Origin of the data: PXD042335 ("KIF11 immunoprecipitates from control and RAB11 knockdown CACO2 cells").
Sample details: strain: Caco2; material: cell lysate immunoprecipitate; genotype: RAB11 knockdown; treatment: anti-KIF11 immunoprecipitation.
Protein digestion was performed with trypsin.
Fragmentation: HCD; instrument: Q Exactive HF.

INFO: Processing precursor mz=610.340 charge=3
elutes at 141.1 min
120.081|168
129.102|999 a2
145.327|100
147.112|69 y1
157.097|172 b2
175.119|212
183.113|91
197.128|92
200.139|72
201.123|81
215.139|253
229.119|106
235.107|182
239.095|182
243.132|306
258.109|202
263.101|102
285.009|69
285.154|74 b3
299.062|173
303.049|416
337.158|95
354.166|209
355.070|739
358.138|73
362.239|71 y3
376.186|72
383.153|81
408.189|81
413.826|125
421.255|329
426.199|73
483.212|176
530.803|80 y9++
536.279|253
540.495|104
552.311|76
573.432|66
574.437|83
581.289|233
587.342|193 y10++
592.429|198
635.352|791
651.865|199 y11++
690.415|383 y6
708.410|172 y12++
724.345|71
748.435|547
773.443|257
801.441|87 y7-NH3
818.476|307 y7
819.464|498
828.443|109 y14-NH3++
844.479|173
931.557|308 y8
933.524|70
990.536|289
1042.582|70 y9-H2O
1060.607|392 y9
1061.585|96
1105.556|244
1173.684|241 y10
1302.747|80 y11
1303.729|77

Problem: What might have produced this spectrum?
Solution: GVQELEIELQSQLSKK (prob. 0.99)

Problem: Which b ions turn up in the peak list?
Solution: b2 and b3.

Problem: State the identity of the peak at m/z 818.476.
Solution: The signal at m/z 818.476 corresponds to y7, namely the last 7 residues (QSQLSKK), charge 1+.

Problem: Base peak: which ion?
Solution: The ion observed at m/z 129.102 is a2. It represents the first 2 residues (GV), charge 1+, minus CO.